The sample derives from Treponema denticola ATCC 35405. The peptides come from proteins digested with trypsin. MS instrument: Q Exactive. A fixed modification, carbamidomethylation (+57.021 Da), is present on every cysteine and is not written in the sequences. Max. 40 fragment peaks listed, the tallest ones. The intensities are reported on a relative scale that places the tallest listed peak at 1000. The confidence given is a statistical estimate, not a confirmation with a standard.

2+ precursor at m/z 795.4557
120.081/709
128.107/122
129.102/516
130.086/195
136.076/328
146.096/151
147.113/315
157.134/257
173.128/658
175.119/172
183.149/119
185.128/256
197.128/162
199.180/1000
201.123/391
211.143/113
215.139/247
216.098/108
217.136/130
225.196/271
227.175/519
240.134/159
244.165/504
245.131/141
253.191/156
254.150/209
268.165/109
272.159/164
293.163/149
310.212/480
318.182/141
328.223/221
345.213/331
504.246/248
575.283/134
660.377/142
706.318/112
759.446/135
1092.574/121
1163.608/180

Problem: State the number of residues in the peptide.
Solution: Length: 15 residues.

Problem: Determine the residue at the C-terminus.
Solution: K, that is, lysine.

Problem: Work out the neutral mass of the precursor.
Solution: Taking the proton mass 1.00728 off the m/z and then multiplying by 2 gives 1588.897 Da.

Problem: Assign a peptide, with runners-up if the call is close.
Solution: IITVADAFVAMITPK
Confidence: 0.99

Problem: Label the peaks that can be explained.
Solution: 120.081 immonium F, 129.102 y1-18, 130.086 y1-17, 147.113 y1, 173.128 internal-TV-28, 197.128 internal-IT-18, 199.180 a2, 201.123 internal-TV, 215.139 internal-IT, 217.136 internal-MI-28, 227.175 b2, 244.165 y2, 245.131 internal-MI, 254.150 internal-TVA-18, 272.159 internal-TVA, 310.212 b3-18, 318.182 internal-AFV, 328.223 b3, 345.213 y3, 660.377 y6, 759.446 y7, 1092.574 y10, 1163.608 y11